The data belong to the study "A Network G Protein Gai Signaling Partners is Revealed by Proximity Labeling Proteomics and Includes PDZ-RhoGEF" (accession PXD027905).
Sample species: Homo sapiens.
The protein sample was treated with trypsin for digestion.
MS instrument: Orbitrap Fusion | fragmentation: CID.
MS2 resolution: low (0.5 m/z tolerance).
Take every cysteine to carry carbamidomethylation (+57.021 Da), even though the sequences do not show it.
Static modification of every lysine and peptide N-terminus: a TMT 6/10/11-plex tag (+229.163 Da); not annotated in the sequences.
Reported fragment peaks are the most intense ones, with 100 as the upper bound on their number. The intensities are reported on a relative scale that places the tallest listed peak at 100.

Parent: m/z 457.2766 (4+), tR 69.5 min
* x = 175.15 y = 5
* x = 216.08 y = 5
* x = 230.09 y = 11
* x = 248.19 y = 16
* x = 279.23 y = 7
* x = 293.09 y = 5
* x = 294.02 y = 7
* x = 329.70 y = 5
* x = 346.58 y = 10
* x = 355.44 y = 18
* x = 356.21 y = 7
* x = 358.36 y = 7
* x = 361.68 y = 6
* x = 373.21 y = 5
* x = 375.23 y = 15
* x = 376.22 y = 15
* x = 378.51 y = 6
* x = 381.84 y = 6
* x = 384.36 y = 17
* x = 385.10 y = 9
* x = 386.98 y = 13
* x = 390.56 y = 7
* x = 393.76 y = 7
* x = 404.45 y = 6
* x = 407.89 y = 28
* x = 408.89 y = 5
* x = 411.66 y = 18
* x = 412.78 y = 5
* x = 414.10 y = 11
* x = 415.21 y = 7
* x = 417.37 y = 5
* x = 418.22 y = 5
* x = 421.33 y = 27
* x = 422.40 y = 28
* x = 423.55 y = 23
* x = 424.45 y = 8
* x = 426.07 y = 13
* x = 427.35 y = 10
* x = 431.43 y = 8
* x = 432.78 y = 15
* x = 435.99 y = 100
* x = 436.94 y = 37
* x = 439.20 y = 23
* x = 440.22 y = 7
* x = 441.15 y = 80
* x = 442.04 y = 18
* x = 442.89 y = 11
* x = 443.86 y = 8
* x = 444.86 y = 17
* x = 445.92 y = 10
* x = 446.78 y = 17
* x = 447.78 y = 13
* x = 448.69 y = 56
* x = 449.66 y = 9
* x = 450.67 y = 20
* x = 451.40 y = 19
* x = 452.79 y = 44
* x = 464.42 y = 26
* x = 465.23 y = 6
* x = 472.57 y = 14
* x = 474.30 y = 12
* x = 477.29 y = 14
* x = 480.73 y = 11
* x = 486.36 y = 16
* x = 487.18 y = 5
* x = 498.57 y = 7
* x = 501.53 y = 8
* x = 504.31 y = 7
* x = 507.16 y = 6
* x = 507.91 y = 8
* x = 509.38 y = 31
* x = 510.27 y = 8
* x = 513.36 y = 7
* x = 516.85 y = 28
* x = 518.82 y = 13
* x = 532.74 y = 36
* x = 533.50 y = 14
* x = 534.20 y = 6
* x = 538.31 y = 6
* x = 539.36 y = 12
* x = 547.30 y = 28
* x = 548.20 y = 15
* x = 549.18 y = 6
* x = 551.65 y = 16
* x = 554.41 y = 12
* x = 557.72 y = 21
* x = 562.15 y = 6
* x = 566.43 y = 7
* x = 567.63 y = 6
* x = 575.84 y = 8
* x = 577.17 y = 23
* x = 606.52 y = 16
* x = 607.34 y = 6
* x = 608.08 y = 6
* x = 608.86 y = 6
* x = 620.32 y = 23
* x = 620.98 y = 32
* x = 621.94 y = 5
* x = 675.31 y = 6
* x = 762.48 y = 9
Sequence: KQVLHSQCVLR - 99%
Molecular formula: C74[13C]8H142N22[15N]2O20S | Protein: FERM domain-containing protein 6 (FRMD6, Q96NE9) | Organism: Homo sapiens | Residues the ladder does not order: Q2-L4, C8-L10
Annotation: 175.15: y1; 381.84: y6++; 452.79: precursor-H2O++++; 464.42: b4++; 532.74: b5++; 547.30: y4; 620.32: y10++; 675.31: y5; 762.48: y6